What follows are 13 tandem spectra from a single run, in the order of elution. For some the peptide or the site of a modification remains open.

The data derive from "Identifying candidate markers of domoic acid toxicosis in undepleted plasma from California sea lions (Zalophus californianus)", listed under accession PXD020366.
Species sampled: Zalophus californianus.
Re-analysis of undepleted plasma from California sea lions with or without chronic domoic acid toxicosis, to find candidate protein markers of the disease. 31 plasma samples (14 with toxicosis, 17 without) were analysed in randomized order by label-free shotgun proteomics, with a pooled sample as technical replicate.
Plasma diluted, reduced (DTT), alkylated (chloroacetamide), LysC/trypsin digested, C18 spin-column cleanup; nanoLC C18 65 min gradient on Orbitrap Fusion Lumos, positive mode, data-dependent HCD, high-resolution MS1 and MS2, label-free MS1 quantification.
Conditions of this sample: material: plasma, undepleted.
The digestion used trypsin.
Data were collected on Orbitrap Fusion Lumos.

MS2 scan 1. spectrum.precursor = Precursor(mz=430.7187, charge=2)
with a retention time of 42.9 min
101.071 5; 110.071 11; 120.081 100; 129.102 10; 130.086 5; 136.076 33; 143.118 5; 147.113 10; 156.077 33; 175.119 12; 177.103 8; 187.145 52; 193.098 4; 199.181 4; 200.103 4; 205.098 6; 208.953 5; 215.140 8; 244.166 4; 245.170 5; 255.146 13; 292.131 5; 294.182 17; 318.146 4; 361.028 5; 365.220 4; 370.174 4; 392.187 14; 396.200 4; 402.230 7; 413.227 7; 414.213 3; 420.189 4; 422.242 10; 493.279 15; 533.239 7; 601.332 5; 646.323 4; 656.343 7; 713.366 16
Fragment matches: imm. F 120.081, y1-H2O 129.102, y1-NH3 130.086, imm. Y 136.076, y1 147.113, a2 177.103, internal AGA 200.103, b2 205.098, internal GYA 292.131, y2 294.182, y3 365.220, y4 422.242, y5 493.279, y6 656.343, y7 713.366
Likeliest peptide: FGYAGAFK
Conf.: 99%
Mods: none | Calculated monoisotopic mass: 859.4228 Da | Explained intensity: 52% | Species: Zalophus californianus | Termini: one end was not made by the enzyme | Residues whose order the peaks leave open: none

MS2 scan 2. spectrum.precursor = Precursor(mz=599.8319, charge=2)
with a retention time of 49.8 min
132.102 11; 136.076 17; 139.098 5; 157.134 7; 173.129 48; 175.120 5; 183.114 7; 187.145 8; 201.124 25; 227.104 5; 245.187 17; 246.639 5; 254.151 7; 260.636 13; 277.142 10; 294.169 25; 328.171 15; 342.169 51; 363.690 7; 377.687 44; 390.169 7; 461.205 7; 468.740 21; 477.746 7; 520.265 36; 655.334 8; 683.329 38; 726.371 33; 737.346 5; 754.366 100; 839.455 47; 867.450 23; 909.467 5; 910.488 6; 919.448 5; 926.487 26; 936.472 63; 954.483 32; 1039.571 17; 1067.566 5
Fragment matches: y1 132.102, imm. Y 136.076, internal IS-CO 173.129, internal IS-H2O 183.114, internal IS 201.124, internal PE 227.104, y2 245.187, b2-NH3 277.142, b2 294.169, b5²⁺ 342.169, b6²⁺ 377.687, internal PEY 390.169, internal PEYA 461.205, b8-H2O²⁺ 468.740, b8²⁺ 477.746, b4 520.265, a5 655.334, b5 683.329, a6 726.371, b6-NH3 737.346, b6 754.366, a7 839.455, b7 867.450, a8 926.487, b8-H2O 936.472, b8 954.483, a9 1039.571, b9 1067.566
Likeliest peptide: RHPEYAISLL
Conf.: 99%
Mods: none | Calculated monoisotopic mass: 1197.6506 Da | Explained intensity: 90% | Species: Zalophus californianus | Termini: one end was not made by the enzyme | Residues whose order the peaks leave open: R1-H2, P3-E4

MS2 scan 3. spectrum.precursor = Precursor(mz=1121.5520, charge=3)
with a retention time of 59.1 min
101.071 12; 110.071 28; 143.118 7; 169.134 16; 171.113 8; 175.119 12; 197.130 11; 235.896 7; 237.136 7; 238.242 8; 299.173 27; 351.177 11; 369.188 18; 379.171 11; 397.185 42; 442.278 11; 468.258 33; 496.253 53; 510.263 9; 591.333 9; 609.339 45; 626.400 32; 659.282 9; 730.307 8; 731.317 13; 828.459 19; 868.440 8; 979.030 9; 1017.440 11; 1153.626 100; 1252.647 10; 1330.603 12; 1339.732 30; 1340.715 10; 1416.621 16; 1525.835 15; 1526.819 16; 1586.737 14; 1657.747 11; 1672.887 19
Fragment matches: imm. Q 101.071, imm. H 110.071, internal VA-CO 143.118, internal PV-CO 169.134, internal VA 171.113, y1 175.119, internal PV 197.130, internal HV 237.136, a4 369.188, b4-H2O 379.171, b4 397.185, y4 442.278, a5 468.258, b5 496.253, b6-H2O 591.333, b6 609.339, y6 626.400, y8 828.459, y11 1153.626, y13 1339.732, y15 1525.835, y16 1672.887
Likeliest peptide: TGTHVLPVEQGDM[Oxidation]N[Deamidated]GHFSVSVPVESDIAPVAR
Conf.: 60%
Other candidates: TGTHVLPVEQGDM[Oxidation]NGHFSVSVPVESDIAPVAR at M+1, 25%; another sequence or form, 15%
The 1 Da shift has two readings: isotope or deamidation.
Species: Zalophus californianus

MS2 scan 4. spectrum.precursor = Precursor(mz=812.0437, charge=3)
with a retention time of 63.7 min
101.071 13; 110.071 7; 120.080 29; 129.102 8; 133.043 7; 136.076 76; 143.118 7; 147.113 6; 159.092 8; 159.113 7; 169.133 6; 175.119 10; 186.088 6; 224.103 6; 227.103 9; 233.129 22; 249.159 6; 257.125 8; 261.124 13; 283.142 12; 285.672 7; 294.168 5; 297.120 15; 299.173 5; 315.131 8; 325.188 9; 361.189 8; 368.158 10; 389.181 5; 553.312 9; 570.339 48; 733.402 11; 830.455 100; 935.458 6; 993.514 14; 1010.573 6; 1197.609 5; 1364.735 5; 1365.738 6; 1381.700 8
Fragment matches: imm. Q 101.071, imm. F 120.080, imm. C(cam) 133.043, imm. Y 136.076, y1 175.119, internal GQ 186.088, internal YP-CO 233.129, internal GQA 257.125, internal YP 261.124, y5²⁺ 285.672, b3-H2O 297.120, internal VQA 299.173, b3 315.131, internal PVQ 325.188, b4-H2O 368.158, internal PSGF 389.181, y5-NH3 553.312, y5 570.339, y6 733.402, y7 830.455, y8 993.514, y10 1197.609, y12 1381.700
Likeliest peptide: EGQALEYTC[Carbamidomethyl]PSGFYPYPVQAR at M+1
Conf.: 90%
Mods: carbamidomethylation on C9 | Calculated monoisotopic mass: 2432.1107 Da | Explained intensity: 79% | Species: Zalophus californianus | Residues whose order the peaks leave open: E1-Q3, A4-C9, P10-S11, G12-F13, P17-A20

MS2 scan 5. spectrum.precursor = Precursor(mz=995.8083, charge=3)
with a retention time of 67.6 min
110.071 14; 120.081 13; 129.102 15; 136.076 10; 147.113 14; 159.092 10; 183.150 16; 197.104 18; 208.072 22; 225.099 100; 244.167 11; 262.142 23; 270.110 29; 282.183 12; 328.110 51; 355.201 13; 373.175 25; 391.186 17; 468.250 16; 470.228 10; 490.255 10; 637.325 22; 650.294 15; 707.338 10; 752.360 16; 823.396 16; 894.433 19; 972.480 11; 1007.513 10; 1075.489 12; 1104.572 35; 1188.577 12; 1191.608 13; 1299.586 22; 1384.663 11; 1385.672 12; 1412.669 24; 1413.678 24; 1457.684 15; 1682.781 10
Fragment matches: imm. H 110.071, imm. F 120.081, y1-H2O 129.102, y1 147.113, a2 197.104, b2 225.099, y2 262.142, internal PGD 270.110, internal PLA 282.183, b3 328.110, y3-H2O 373.175, y3 391.186, internal PLAAD 468.250, internal PGDLS 470.228, y4 490.255, y5 637.325, b11²⁺ 650.294, y6 752.360, y7 823.396, y8 894.433, y9 1007.513, y10 1104.572, y11 1191.608, b11 1299.586, a12 1384.663, a12 M+1 1385.672, b12 1412.669, b12 M+1 1413.678
Likeliest peptide: SHCLTEVERDELPGDLSPLAADFVEDK
Conf.: 99%
Mods: none | Calculated monoisotopic mass: 2984.4073 Da | Explained intensity: 80% | Species: Zalophus californianus | Residues whose order the peaks leave open: S1-H2, L4-E11, P13-L16

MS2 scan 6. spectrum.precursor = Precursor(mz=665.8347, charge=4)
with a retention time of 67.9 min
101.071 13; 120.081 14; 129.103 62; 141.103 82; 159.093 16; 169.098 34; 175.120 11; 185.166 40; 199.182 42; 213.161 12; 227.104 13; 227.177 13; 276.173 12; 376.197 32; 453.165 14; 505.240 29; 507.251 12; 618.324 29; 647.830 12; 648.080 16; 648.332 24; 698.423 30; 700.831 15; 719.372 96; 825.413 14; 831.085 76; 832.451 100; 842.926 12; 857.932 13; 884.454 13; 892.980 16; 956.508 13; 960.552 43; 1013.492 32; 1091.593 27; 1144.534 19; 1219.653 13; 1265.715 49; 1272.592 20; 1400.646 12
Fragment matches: imm. Q 101.071, a2 141.103, imm. W 159.093, b2 169.098, y1 175.120, internal PE 227.104, y4 376.197, y5 505.240, y6 618.324, y22⁴⁺ 647.830, y22⁴⁺ M+1 648.080, y22⁴⁺ M+2 648.332, y7 719.372, y21³⁺ 831.085, y8 832.451, y9 960.552, y10 1091.593, y11 1219.653
Likeliest peptide: APPEWRALMEMQQMKITLEGSGR at M+1
Conf.: 90%
Mods: none | Calculated monoisotopic mass: 2658.3080 Da | Explained intensity: 58% | Species: Zalophus californianus | Residues whose order the peaks leave open: P3-Q12, G20-G22

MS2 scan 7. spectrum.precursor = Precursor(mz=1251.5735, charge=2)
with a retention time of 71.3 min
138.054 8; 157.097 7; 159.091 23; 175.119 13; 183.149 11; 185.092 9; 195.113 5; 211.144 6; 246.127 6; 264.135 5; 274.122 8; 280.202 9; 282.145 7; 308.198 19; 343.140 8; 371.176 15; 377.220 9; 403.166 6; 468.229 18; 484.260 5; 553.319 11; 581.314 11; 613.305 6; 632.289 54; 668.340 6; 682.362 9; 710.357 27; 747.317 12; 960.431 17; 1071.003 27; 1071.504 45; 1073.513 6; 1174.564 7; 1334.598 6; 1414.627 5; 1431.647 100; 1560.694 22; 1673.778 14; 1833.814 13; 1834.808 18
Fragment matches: internal SP-CO 157.097, imm. W 159.091, y1 175.119, internal PI-CO 183.149, internal SP 185.092, internal PP 195.113, internal PI 211.144, a2 246.127, internal SPP-H2O 264.135, b2 274.122, internal SPP 282.145, internal PPI 308.198, b3-H2O 343.140, internal PIC[Carbamidomethyl] 371.176, internal C[Carbamidomethyl]LE 403.166, internal PPIC[Carbamidomethyl] 468.229, internal PIC[Carbamidomethyl]L 484.260, internal PPIC[Carbamidomethyl]L 581.314, internal PIC[Carbamidomethyl]LE 613.305, y4 632.289, b6 668.340, internal PPIC[Carbamidomethyl]LE 710.357, y5 747.317, y7 960.431, y17²⁺ 1071.003, y17²⁺ M+1 1071.504, y8 1073.513, y9 1174.564, y10 1334.598, y11-NH3 1414.627, y11 1431.647, y12 1560.694, y13 1673.778, y14 1833.814, y14 M+1 1834.808
Likeliest peptide: WSSPPIC[Carbamidomethyl]LEPC[Carbamidomethyl]TINVDYMYR at M+1
Conf.: 99%
Mods: carbamidomethylation on C7 and carbamidomethylation on C11 | Calculated monoisotopic mass: 2500.1225 Da | Explained intensity: 93% | Species: Zalophus californianus | Residues whose order the peaks leave open: W1-S2, P4-I6, N14-V15, Y17-Y19

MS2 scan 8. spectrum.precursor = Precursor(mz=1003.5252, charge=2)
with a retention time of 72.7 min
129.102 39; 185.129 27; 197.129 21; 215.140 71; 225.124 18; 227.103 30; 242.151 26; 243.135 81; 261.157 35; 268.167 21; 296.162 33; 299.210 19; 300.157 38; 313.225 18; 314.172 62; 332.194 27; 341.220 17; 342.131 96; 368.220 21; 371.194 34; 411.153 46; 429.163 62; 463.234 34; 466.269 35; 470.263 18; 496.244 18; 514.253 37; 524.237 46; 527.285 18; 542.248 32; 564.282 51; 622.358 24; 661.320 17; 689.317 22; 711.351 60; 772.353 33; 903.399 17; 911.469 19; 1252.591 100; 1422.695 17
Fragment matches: y1-H2O 129.102, internal LA 185.129, a2 215.140, b2-H2O 225.124, internal PE 227.103, internal ALG 242.151, b2 243.135, y2 261.157, internal GIP 268.167, b3-H2O 296.162, b3 314.172, y3 332.194, internal ALGV 341.220, internal PED 342.131, internal PEDS 429.163, y4 463.234, b5-H2O 466.269, internal PEDSI 542.248, y5 564.282, b7-H2O 622.358, internal PEDSIF 689.317, y6 711.351, y8 911.469, y11 1252.591, y13 1422.695
Likeliest peptide: ELALGVGIPEDSIFTMANK at M+1
Conf.: 99%
Mods: none | Calculated monoisotopic mass: 2004.0238 Da | Explained intensity: 72% | Species: Zalophus californianus | Residues whose order the peaks leave open: E1-L2, L4-V6, G7-I8, P9-D11, S12-I13, N18-K19

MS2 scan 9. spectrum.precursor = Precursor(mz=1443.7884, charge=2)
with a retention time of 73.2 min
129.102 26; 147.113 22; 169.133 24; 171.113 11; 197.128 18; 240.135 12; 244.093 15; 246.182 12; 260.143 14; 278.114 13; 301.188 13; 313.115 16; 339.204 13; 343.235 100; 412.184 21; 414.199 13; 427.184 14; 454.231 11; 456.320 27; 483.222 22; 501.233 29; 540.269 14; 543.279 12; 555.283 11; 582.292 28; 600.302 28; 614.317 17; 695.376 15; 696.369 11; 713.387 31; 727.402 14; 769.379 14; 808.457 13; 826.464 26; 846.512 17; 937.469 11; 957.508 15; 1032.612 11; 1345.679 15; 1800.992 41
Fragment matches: y1-H2O 129.102, y1 147.113, internal PV-CO 169.133, b2 171.113, internal PV 197.128, internal DQ 244.093, y2 246.182, internal MK 260.143, internal YN 278.114, y3 343.235, b4 414.199, internal PEAE 427.184, y4 456.320, b5-H2O 483.222, b5 501.233, internal PEAEL 540.269, b6-H2O 582.292, b6 600.302, b7-H2O 695.376, b7-NH3 696.369, b7 713.387, b8-H2O 808.457, b8 826.464, y7 846.512, b9 957.508, y9 1032.612, y17 1800.992
Likeliest peptide: AVDQSVLLMKPEAELSAASVYNLLPVK at M+1
Conf.: 99%
Mods: none | Calculated monoisotopic mass: 2884.5620 Da | Explained intensity: 77% | Species: Zalophus californianus | Residues whose order the peaks leave open: A1-V2, D3-Q4, P11-A18, S19-V20, Y21-L23

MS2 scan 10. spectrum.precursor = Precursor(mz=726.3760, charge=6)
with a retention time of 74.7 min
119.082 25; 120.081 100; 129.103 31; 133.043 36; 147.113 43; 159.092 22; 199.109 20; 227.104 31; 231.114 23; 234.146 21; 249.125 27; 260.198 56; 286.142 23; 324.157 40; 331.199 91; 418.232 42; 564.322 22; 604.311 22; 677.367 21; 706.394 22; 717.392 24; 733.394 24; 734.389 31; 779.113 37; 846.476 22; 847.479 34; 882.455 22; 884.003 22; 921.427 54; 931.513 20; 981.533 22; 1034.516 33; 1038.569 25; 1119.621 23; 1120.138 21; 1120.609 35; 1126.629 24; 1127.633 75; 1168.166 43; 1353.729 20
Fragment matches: imm. F 120.081, y1-H2O 129.103, imm. C(cam) 133.043, y1 147.113, imm. W 159.092, a2 249.125, y2 260.198, internal AVD 286.142, y20³⁺ 779.113, y14²⁺ 884.003, b9-H2O 921.427, b10-H2O 1034.516, y20²⁺ 1168.166
Likeliest peptide: EFGSPHGINLEAVDAAFTC[Carbamidomethyl]PGTSLLHIMAGRKLWWLDLK at M+2
Conf.: 60%
Other candidates: another sequence or form, 40%

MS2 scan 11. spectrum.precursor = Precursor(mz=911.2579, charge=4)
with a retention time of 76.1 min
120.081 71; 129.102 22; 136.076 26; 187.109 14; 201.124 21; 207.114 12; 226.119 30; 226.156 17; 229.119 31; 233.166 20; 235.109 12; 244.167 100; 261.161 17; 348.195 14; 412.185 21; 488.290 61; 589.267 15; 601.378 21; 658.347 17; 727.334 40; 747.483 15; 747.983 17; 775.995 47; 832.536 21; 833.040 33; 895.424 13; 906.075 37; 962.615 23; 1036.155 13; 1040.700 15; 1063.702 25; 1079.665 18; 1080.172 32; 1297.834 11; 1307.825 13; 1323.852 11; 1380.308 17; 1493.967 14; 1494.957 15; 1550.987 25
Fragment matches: imm. F 120.081, y1-H2O 129.102, internal VS 187.109, a2 201.124, internal SF-CO 207.114, y2-H2O 226.156, b2 229.119, internal FL-CO 233.166, internal SF 235.109, y2 244.167, internal FL 261.161, internal SFL 348.195, y4 488.290, y5 601.378, b6 658.347, y13²⁺ 747.483, y13²⁺ M+1 747.983, y14²⁺ 775.995, y15²⁺ 832.536, y15²⁺ M+1 833.040, y16²⁺ 906.075, y17²⁺ 962.615, y18²⁺ 1036.155, y9 1040.700, y19²⁺ 1079.665, y19²⁺ M+1 1080.172, y11 1297.834, y13 1493.967, y14 1550.987
Likeliest peptide: LDLTTNPQ[Deamidated]GESLDVSFLFLGPVEKKLVVLPFPK
Conf.: 45%
Other candidates: LDLTTNPQGESLDVSFLFLGPVEKKLVVLPFPK at M+1, 30%; LDLTTN[Deamidated]PQGESLDVSFLFLGPVEKKLVVLPFPK, 15%
The 1 Da shift has two readings: isotope or deamidation.
Species: Zalophus californianus

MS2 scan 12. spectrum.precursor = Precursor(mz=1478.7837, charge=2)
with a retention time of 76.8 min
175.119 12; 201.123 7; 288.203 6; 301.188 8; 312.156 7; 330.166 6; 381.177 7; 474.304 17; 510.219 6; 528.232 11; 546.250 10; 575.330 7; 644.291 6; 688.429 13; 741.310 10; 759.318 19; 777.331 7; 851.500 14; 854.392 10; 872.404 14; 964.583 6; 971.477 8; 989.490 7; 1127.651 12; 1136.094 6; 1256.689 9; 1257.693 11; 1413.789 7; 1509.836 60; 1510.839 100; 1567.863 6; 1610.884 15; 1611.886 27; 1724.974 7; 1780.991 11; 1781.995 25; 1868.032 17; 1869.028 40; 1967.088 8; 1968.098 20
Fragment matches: y1 175.119, a2 201.123, y2 288.203, b3-H2O 312.156, b3 330.166, y4 474.304, b5-H2O 528.232, y6 688.429, b8-H2O 759.318, b8 777.331, y7 851.500, b9-H2O 872.404, y8 964.583, b10-H2O 971.477, b10 989.490, y9 1127.651, y10 1256.689, y10 M+1 1257.693, y13 1509.836, y13 M+1 1510.839, y14 1610.884, y14 M+1 1611.886, y16 1780.991, y16 M+1 1781.995, y17 1868.032, y17 M+1 1869.028, y18 1967.088, y18 M+1 1968.098
Likeliest peptide: EVTSESGSIVVSGLTPGVEYIYTISVLR at M+1
Conf.: 99%
Mods: none | Calculated monoisotopic mass: 2954.5488 Da | Explained intensity: 85% | Species: Zalophus californianus | Residues whose order the peaks leave open: E1-T3, S4-S8, I9-V10, G13-L14, P16-V18, T23-I24, S25-V26

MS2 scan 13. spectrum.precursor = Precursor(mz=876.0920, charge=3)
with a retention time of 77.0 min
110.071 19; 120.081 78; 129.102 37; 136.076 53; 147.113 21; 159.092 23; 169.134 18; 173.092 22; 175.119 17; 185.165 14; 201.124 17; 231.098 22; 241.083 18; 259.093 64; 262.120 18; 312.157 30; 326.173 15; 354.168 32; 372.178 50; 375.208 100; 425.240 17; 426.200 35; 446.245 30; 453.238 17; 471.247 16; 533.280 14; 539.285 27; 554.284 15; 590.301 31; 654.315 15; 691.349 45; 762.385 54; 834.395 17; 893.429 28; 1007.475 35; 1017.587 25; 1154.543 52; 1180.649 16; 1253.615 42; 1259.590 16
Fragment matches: imm. F 120.081, y1-H2O 129.102, y1 147.113, internal AT 173.092, internal VT 201.124, a2 231.098, b2-H2O 241.083, b2 259.093, internal FN 262.120, internal DPV 312.157, b3-H2O 354.168, b3 372.178, y3 375.208, internal PVDN 426.200, y4 446.245, b4-H2O 453.238, b4 471.247, y5 533.280, internal PVDNI 539.285, b5-H2O 554.284, y6 590.301, y7 691.349, y8 762.385, b7 834.395, y9 893.429, y10 1007.475, y11 1154.543, y12 1253.615, b11 1259.590
Likeliest peptide: EELVTFDPVDNIVFNMATGSAPMK at M+1
Conf.: 99%
Mods: none | Calculated monoisotopic mass: 2624.2502 Da | Explained intensity: 81% | Species: Zalophus californianus | Residues whose order the peaks leave open: T5-D7, P8-N11, P22-M23